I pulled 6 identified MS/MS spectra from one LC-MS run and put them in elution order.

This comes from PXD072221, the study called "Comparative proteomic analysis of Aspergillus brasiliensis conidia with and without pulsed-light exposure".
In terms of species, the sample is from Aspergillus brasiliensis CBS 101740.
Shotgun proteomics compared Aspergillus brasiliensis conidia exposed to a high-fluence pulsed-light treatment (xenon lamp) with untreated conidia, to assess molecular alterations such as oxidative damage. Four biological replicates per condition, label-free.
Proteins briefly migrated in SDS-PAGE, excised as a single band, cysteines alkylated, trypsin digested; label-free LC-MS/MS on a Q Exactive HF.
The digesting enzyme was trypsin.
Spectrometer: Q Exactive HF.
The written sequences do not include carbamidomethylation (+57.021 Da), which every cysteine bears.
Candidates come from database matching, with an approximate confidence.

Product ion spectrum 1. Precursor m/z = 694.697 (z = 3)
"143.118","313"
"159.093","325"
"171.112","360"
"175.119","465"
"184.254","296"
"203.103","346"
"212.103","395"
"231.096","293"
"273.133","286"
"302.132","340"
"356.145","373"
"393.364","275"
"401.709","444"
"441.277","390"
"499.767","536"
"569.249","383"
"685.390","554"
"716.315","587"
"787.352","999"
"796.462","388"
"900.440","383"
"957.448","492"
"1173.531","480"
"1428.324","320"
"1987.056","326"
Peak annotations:
175.119  y1 +R
569.249  y4 +CYA
716.315  y5 +F
787.352  y6 +A
900.440  y7 +L
957.448  y8 +G
1173.531  y10 +DT
796.462  b7
143.118  internal GL-CO
171.112  internal GL
ID: KTLREPAIDTGLAFCYAR 0.90
Explained intensity: 47%; Protein match: Clathrin heavy chain (ASPBRDRAFT_75887, A0A1L9UI58); Stretches of unproven order: K1-A7, D9-T10, C15-A17

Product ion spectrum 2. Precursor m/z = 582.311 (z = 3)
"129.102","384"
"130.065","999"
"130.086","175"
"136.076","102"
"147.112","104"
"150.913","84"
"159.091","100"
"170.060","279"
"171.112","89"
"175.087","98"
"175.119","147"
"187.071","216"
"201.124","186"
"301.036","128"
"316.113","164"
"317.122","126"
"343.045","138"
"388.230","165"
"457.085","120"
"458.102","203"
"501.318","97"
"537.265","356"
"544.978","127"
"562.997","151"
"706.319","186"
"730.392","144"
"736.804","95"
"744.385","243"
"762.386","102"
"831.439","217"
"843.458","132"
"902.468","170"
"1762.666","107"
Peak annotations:
175.119  y1 +R
388.230  y4 +GVG
501.318  y5 +L
730.392  y7 +ND
831.439  y8 +T
902.468  y9 +A
744.385  b8
843.458  b9 +V
ID: KSDGSVLGVATNDLGVGR 0.90
Explained intensity: 21%; Protein match: Electron transfer flavoprotein-ubiquinone oxidoreductase (ASPBRDRAFT_177828, A0A1L9UK02); Stretches of unproven order: K1-G8, N12-D13, G15-G17

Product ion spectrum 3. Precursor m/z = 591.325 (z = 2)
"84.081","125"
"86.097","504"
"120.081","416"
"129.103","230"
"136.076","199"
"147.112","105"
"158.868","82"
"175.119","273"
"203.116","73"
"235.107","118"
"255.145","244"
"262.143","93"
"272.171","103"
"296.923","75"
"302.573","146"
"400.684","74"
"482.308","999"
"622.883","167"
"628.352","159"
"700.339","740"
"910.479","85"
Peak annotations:
175.119  y1 +R
272.171  y2 +P
482.308  y4 +PL
700.339  b6
910.479  b8 +PL
255.145  y2-NH3
86.097  immonium L/I
120.081  immonium F
ID: (-17.03)-QLGFRDPLPR 0.90
Explained intensity: 67%; Protein match: T6SS Phospholipase effector Tle1-like catalytic domain-containing protein (ASPBRDRAFT_167625, A0A1L9V2E8); Stretches of unproven order: Q1-D6, P7-L8

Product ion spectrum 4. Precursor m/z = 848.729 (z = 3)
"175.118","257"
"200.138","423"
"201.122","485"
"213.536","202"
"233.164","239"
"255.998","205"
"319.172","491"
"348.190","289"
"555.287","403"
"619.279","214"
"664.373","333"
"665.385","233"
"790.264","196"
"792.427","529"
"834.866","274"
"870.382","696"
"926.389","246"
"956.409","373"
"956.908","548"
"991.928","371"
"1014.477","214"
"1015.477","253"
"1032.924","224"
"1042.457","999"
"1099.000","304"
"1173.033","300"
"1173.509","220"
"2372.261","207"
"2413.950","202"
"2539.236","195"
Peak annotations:
175.118  y1 +R
319.172  y3 +GS
834.866  y15++
870.382  y16++ +A
956.409  y18++ +GD
991.928  y19++ +A
1042.457  y20++ +T
1099.000  y21++ +L
201.122  b2 +TV
348.190  b3 +F
956.908  y18++ M+1
ID: TVFLTAGDAGLGSDYWNGREDGSR 0.90
Explained intensity: 50%; Protein match: N-acetylglucosaminylphosphatidylinositol deacetylase (ASPBRDRAFT_49399, A0A1L9U2N8); Stretches of unproven order: T1-V2, G7-D8, G10-D21, G22-S23

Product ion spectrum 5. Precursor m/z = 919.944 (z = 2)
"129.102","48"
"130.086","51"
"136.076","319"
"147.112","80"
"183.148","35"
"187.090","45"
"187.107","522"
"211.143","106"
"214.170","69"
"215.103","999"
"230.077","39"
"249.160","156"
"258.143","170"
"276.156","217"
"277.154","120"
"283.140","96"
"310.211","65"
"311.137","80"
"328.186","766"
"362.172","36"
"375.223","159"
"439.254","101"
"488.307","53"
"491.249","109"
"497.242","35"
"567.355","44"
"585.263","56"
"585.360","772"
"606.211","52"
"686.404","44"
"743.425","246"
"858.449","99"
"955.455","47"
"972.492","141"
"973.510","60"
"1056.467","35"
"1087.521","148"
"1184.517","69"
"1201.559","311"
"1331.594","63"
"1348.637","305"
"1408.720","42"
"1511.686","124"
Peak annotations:
147.112  y1 +K
276.156  y2 +E
375.223  y3 +V
488.307  y4 +L
585.360  y5 +P
686.404  y6 +T
743.425  y7 +G
858.449  y8 +D
972.492  y9 +N
1087.521  y10 +D
1201.559  y11 +N
1348.637  y12 +F
1511.686  y13 +Y
215.103  b2 +DV
328.186  b3 +L
491.249  b4 +Y
129.102  y1-H2O
130.086  y1-NH3
258.143  y2-H2O
567.355  y5-H2O
955.455  y9-NH3
1331.594  y12-NH3
187.107  a2
183.148  internal PL-CO
211.143  internal PL
230.077  internal ND
249.160  internal LY-CO
277.154  internal LY
283.140  internal YF-CO
310.211  internal PLV
311.137  internal YF
439.254  internal PLVE
136.076  immonium Y
ID: DVLYFNDNDGTPLVEK 0.99
Explained intensity: 93%; Protein match: 6-phosphogluconate dehydrogenase, decarboxylating (ASPBRDRAFT_70964, A0A1L9V0W5); Stretches of unproven order: D1-V2

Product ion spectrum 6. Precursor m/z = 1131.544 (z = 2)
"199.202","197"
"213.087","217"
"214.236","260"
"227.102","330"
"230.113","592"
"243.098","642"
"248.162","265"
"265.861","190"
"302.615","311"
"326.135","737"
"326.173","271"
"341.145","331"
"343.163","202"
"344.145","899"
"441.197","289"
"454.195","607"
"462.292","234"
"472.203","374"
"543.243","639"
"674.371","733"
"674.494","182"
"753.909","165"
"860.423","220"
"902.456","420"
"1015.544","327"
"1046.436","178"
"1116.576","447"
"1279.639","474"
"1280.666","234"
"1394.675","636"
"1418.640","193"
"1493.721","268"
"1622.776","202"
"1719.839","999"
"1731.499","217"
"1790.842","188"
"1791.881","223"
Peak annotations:
248.162  y2 +TK
462.292  y4 +TL
674.371  y6 +PD
902.456  y8 +NN
1015.544  y9 +L
1116.576  y10 +T
1279.639  y11 +Y
1394.675  y12 +D
1493.721  y13 +V
1622.776  y14 +E
1719.839  y15 +P
860.423  y15++
243.098  b2 +(+42.01)-AE
344.145  b3 +T
472.203  b4 +Q
543.243  b5 +A
326.135  b3-H2O
454.195  b4-H2O
213.087  internal PD
227.102  internal PE
230.113  internal TQ
326.173  internal PEV
441.197  internal PEVD
ID: (+42.01)-AETQAPEVDYTLNNPDTLTK 0.99
Explained intensity: 78%; Protein match: Peptidase M24 domain-containing protein (ASPBRDRAFT_210969, A0A1L9U6A5); Stretches of unproven order: A1-E2, P15-D16, T17-L18, T19-K20